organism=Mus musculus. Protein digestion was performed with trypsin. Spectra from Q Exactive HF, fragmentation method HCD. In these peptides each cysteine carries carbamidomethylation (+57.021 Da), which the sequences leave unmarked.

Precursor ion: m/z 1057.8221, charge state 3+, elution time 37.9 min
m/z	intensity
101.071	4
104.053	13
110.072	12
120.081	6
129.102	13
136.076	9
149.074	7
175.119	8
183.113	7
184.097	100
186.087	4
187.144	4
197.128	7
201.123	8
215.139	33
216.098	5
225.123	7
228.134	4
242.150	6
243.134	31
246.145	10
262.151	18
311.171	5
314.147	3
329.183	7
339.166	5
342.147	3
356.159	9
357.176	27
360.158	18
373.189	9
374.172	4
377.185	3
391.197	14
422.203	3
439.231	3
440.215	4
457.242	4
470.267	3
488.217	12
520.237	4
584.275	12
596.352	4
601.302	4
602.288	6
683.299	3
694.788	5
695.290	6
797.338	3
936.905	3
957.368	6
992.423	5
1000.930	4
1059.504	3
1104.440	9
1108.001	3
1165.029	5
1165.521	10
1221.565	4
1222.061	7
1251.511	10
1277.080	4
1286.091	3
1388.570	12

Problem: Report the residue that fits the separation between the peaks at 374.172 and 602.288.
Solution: The gap equals 228.116 and corresponds to lysine (K) with succinylation, which has a residue mass of 228.111.

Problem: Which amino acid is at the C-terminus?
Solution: R, arginine.

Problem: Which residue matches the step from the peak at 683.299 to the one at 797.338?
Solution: Gap 114.039: asparagine (N), residue mass 114.043.

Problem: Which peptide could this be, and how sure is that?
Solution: ELMK(succ)QLNTIQNAEAVHFFCNYEESR (prob. 0.99)

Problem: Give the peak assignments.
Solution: y1+ 175.119 | y2+ 262.151 | y3+ 391.197 | y4+ 520.237 | y5+ 683.299 | y6+ 797.338 | y7+ 957.368 | y8+ 1104.440 | y9+ 1251.511 | y10+ 1388.570 | y10++ 694.788 | y15++ 936.905 | y16++ 1000.930 | y18++ 1108.001 | y19++ 1165.029 | y20++ 1221.565 | b2+ 243.134 | b3+ 374.172 | b4+ 602.288 | y3-H2O+ 373.189 | y16-NH3++ 992.423 | y21-NH3++ 1277.080 | b2-H2O+ 225.123 | b3-H2O+ 356.159 | b4-H2O+ 584.275 | a2+ 215.139 | int NA 186.087 | int NT 216.098 | int LN 228.134 | int QL 242.150 | int LNT-H2O 311.171 | int QNA 314.147 | int LNT 329.183 | int K(succ)Q 357.176 | int MK(succ) 360.158 | int QLNT 457.242 | int MK(succ)Q 488.217 | int LMK(succ)Q 601.302 | Imm-Q 101.071 | Imm-M 104.053 | Imm-H 110.072 | Imm-F 120.081 | Imm-Y 136.076 | y10++ 13C 695.290 | y19++ 13C 1165.521 | y20++ 13C 1222.061

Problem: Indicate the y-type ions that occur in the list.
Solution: y1, y2, y3, y4, y5, y6, y7, y8, y9, y10, y15, y16, y18, y19 and y20.

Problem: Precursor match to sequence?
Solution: Theoretical m/z = 1057.8219, thus error = +0.2 ppm.

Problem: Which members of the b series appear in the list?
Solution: b2, b3 and b4.